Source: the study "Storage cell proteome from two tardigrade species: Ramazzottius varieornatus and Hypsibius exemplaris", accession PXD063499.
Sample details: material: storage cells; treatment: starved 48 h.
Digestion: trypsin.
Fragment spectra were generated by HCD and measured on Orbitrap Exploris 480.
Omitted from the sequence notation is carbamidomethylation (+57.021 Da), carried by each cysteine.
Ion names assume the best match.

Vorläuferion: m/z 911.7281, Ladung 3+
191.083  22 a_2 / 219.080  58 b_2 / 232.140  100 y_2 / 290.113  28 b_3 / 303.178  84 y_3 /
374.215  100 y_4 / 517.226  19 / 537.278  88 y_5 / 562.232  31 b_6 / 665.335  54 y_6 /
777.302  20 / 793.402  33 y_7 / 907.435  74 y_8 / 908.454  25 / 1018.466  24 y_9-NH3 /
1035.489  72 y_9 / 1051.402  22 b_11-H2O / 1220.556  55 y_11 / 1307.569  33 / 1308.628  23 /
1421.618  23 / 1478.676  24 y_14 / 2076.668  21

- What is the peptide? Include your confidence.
  M(+15.99)AATGNFGSDTWGNSGQQNQQYAAGR 0.99

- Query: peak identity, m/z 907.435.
  m/z 907.435 corresponds to y_8, i.e. the last 8 residues (NQQYAAGR), charge 1+.